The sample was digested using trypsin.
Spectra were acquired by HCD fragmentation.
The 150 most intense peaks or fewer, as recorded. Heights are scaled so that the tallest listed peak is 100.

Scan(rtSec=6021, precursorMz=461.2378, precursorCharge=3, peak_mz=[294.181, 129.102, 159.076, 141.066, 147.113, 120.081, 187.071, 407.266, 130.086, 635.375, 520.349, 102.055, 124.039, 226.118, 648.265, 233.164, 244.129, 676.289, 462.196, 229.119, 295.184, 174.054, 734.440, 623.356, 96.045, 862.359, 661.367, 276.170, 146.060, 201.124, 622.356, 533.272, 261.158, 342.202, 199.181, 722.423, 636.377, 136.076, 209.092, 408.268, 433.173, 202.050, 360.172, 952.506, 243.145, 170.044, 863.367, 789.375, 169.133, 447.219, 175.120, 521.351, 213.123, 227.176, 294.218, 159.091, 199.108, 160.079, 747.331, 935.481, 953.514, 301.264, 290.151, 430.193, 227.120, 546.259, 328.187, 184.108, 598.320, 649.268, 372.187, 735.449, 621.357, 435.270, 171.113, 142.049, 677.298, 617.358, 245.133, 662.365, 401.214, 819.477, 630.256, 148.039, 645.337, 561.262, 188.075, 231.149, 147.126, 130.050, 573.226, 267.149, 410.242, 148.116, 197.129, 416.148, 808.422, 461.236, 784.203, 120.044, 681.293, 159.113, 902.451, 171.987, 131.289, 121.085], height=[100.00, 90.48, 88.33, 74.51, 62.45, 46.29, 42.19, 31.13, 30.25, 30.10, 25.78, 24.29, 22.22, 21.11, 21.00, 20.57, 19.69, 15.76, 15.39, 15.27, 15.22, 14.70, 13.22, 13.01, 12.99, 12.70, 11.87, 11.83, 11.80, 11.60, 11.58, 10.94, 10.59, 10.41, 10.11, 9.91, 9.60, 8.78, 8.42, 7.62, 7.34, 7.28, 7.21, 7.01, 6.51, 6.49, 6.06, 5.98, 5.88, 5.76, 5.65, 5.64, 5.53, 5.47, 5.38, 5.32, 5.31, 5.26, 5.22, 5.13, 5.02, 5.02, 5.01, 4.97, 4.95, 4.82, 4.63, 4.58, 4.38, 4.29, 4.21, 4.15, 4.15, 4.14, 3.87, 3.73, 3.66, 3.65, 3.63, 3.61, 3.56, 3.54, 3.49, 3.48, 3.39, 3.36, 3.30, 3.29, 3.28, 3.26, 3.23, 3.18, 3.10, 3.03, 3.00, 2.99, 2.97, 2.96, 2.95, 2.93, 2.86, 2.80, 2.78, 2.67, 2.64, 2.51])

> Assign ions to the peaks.
147.113 y1 +K, 294.181 y2 +F, 407.266 y3 +I, 520.349 y4 +L, 635.375 y5 +D, 734.440 y6 +V, 952.506 y7 +W(+31.99), 598.320 y9^2 +DK, 187.071 b2 +GE, 430.193 b4 +DK, 648.265 b5 +W(+31.99), 747.331 b6 +V, 862.359 b7 +D, 129.102 y1-H2O, 130.086 y1-NH3, 276.170 y2-H2O, 617.358 y5-H2O, 935.481 y7-NH3, 630.256 b5-H2O, 159.076 a2, 461.236 precursor^3, 199.181 internal LI-CO, 201.124 internal DL-CO, 227.176 internal LI, 229.119 internal DL, 233.164 internal IF-CO, 244.129 internal DK, 261.158 internal IF, 328.187 internal VDL, 342.202 internal DLI, 433.173 internal W(+31.99)VD, 462.196 internal DKW(+31.99), 546.259 internal W(+31.99)VDL, 102.055 imm(E), 120.081 imm(F), 159.091 imm(W), 121.085 imm(F) M+1, 148.116 y1 M+1, 160.079 a2 M+1, 188.075 b2 M+1, 245.133 internal DK M+1, 295.184 y2 M+1, 408.268 y3 M+1, 521.351 y4 M+1, 636.377 y5 M+1, 649.268 b5 M+1, 735.449 y6 M+1, 863.367 b7 M+1, 953.514 y7 M+1

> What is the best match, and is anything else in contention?
GEDKW(+31.99)VDLIFK (very likely, 90%)

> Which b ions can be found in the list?
b2, b4, b5, b6 and b7.

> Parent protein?
Elongation factor Tu (tufA, G9FI86, Phaeocystis antarctica), residues 191 to 201; the same sequence is also encoded elsewhere (other genes: 1).

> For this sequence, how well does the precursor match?
Calculated m/z 461.2381 implies an error of -0.7 ppm.